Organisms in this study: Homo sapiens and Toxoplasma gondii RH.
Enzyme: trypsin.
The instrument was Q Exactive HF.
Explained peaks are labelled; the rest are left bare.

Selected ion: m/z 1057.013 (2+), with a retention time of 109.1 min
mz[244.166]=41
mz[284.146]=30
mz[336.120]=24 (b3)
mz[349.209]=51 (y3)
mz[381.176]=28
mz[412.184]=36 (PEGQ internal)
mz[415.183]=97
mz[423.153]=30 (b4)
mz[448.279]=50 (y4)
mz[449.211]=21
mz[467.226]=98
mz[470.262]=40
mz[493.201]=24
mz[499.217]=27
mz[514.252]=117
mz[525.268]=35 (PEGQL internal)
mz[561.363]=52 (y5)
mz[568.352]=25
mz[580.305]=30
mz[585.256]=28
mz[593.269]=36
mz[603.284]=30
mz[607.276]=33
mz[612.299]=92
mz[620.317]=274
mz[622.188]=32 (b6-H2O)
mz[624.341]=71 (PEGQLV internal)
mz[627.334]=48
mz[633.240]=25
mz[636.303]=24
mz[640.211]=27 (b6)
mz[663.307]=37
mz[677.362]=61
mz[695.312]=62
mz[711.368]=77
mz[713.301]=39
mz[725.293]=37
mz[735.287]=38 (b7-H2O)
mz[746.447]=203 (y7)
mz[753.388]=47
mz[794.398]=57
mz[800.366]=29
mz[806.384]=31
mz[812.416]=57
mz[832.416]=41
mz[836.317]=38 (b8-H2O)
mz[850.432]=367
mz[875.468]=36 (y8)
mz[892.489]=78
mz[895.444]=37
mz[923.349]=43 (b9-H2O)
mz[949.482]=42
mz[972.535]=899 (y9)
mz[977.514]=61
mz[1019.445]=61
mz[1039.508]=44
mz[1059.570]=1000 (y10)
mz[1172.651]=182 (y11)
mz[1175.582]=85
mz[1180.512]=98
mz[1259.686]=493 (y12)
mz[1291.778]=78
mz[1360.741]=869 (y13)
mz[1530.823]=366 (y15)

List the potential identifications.
GYDSC[Carbamidomethyl]GITSISPEGQLVTTK
Confidence in the match: 99%
Alternative assignments: n/a

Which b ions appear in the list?
b3, b4 and b6.

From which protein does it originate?
glutamine--fructose-6-phosphate transaminase (isomerizing) (BN1205_024220, A0A0F7V0Q8, Toxoplasma gondii), residues 276 to 295.

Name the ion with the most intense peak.
The ion observed at m/z 1059.570 is y10. It represents the last 10 residues (SPEGQLVTTK), charge 1+.